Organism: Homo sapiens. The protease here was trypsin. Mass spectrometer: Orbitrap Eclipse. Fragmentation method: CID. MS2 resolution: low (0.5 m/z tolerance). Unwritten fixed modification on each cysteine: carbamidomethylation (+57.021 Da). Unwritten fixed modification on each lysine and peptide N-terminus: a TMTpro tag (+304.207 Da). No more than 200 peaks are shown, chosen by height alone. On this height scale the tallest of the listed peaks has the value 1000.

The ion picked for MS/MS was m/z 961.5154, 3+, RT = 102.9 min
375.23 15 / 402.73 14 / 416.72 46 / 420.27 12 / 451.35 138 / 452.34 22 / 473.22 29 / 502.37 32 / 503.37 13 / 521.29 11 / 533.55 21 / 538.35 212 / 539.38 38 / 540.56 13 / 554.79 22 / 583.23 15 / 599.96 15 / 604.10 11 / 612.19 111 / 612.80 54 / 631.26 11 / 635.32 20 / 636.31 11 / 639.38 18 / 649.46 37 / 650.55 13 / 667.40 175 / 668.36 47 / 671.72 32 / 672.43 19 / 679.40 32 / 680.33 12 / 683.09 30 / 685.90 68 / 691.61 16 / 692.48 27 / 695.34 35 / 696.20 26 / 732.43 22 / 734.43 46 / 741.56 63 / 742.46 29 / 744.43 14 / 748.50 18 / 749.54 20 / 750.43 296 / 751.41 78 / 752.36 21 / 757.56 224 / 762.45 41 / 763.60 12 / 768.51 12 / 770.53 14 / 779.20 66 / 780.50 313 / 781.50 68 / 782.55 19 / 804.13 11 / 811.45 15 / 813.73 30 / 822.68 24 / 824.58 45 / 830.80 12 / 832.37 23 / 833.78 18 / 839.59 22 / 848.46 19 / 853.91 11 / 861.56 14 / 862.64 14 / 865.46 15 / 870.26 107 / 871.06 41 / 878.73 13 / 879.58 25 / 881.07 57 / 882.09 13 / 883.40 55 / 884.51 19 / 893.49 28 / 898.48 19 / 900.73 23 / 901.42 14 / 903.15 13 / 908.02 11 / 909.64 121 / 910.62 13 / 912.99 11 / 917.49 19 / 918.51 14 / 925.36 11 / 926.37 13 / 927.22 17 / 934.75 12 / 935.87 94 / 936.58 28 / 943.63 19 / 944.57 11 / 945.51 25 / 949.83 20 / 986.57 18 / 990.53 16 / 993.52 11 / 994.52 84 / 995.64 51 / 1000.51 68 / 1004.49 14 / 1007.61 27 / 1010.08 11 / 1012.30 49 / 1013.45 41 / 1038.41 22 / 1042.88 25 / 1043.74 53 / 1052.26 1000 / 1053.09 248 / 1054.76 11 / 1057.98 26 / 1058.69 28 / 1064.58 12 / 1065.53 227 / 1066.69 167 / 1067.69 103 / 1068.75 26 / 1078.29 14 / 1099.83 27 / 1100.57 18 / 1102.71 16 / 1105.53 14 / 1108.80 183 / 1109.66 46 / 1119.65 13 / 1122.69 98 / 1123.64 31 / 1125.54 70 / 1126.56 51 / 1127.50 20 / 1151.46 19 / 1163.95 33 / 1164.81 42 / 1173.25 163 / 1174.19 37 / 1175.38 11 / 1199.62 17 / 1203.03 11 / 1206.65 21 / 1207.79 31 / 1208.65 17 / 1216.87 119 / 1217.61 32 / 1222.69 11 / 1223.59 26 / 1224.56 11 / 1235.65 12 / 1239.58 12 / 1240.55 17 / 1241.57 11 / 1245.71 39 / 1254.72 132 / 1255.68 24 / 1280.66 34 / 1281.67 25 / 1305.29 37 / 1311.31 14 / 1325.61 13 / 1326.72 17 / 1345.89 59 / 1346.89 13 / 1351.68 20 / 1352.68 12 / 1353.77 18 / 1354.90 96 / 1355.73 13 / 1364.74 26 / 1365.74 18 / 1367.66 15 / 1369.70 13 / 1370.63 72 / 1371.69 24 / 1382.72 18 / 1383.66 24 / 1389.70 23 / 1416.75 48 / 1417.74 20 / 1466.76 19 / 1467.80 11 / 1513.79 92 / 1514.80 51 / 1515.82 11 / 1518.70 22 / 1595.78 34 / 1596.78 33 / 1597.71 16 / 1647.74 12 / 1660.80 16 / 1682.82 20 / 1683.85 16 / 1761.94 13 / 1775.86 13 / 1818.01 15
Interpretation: DTGTAPFAPNLEEIN[Deamidated]NILESK (prob. 90%); or DTGTAPFAPNLEEINN[Deamidated]ILESK (prob. 10%)
Modified residues: deamidation on N15 | Elemental formula: C115[13C]14H206N26[15N]4O43 | Precursor error: +1.3 ppm | Explained intensity: 45% | Backbone bonds with an ion: 13 of 20 | Protein match: Cordon-bleu protein-like 1 (COBLL1, Q53SF7) | Taxon: Homo sapiens | Order not shown by the fragments: D1-T4, P6-F7, P9-L11, E13-I14
Annotation, taking the likeliest candidate: y1 (451.35) | y1 isotope (452.34) | y2 (538.35) | y2 isotope (539.38) | y3-H2O (649.46) | y3-H2O isotope (650.55) | y3 (667.40) | y3 isotope (668.36) | b4 (679.40) | b4 isotope (680.33) | b11++ (695.34) | b5-H2O (732.43) | b5 (750.43) | b5 isotope (751.41) | y4-H2O (762.45) | y4-H2O isotope (763.60) | y4 (780.50) | y4 isotope (781.50) | b14++ (881.07) | y5 (893.49) | y13++ (909.64) | b7 (994.52) | y6 (1007.61) | b17++ (1052.26) | b8 (1065.53) | b8 isotope (1066.69) | b18++ (1108.80) | y7 (1122.69) | y7 isotope (1123.64) | b19++ (1173.25) | b20++ (1216.87) | y9 (1364.74) | y9 isotope (1365.74) | b11 (1389.70) | b12 (1518.70)